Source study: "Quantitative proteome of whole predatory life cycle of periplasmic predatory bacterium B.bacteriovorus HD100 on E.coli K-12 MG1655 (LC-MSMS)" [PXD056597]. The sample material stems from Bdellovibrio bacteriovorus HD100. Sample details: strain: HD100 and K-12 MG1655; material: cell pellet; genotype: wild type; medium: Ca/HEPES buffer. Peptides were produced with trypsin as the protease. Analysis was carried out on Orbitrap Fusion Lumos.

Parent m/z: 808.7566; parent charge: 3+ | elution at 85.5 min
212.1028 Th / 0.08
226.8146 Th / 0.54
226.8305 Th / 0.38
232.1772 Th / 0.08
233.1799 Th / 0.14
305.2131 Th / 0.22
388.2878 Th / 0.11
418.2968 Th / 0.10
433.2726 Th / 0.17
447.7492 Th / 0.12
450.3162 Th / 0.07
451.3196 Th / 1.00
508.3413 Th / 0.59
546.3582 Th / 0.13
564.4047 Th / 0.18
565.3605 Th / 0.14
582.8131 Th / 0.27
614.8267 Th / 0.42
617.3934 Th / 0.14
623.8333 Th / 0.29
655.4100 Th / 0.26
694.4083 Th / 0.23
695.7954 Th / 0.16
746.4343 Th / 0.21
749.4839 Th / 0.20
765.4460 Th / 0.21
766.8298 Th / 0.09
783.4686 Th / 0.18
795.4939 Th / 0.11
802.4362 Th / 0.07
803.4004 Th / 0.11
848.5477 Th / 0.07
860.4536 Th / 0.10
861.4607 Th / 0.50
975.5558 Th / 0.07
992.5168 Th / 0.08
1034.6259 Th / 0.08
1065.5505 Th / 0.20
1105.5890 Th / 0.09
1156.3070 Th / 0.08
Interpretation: [TMTpro]-FEIAEGNVMSC[Carbamidomethyl]VGAFGK[TMTpro]
Confidence: fairly confident
Formula: C95[13C]14H172N22[15N]4O31S2 | Bond coverage: 7 of 16 | From protein: Pyruvate dehydrogenase E1 component (ace, Q6MQR6) | Protein's organism: Bdellovibrio bacteriovorus | Order taken from the database: F1-I3, E5-N7, V8-V12, G13-A14
What each peak is: {"tag ion": 305.2131, "y1": 451.3196, "y2": 508.3413, "y3": 655.4100, "b3": 694.4083, "b4": 765.4460, "y5": 783.4686, "b7": 1065.5505}